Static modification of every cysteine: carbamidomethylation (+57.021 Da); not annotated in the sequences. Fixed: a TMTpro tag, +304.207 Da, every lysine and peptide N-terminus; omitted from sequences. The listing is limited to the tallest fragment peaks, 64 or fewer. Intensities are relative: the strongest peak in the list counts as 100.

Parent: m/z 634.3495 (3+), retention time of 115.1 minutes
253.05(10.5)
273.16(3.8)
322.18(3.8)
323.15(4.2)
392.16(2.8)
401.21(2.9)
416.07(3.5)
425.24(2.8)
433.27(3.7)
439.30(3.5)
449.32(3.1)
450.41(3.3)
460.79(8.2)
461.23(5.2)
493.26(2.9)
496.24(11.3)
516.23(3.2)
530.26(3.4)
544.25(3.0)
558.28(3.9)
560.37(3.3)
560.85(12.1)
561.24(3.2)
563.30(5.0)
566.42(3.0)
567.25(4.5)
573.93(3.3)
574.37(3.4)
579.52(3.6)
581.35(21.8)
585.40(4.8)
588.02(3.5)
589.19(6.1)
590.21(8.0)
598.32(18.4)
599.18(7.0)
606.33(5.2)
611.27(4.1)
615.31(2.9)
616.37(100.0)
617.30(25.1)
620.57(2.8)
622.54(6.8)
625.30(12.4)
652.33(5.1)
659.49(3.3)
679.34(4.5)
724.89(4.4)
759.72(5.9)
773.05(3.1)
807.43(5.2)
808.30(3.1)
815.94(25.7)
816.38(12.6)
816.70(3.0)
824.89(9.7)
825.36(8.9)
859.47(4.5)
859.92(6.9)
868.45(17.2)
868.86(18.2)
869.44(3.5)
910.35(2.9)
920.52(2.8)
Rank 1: FLNQLAETINSISF
Probability correct: 0.90
Modifications: only the fixed ones
Chemical formula: C81[13C]7H138N18[15N]2O26
Error: +0.0 ppm
Share of listed intensity explained: 21%
Backbone bonds with an ion: 8 of 13
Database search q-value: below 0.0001
Protein: Putative small membrane protein (KY5_2746c, A0A291Q8L5)
Position in protein: 51-64
Taxon: Streptomyces formicae
Neutral mass: 1900.027 Da
Order not fixed by the main ion series: F1-N3, T8-I9, N10-I12
Peak identities:
m/z 253.05: y2
m/z 460.79: b5++
m/z 560.85: b7++
m/z 567.25: y5
m/z 679.34: b3
m/z 807.43: b4
m/z 808.30: b4 M+1
m/z 815.94: b12-H2O++
m/z 824.89: b12++
m/z 868.86: b13++
m/z 910.35: y8
m/z 920.52: b5

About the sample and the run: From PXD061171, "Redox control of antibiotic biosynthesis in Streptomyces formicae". The sample is from Streptomyces formicae. The sample: material: whole-cell biomass; medium: SFM agar; time: 5 days growth. Proteins were proteolysed with trypsin. Fragmentation: CID; instrument: Orbitrap Eclipse. Fragment masses are of low resolution, good to about 0.5 m/z.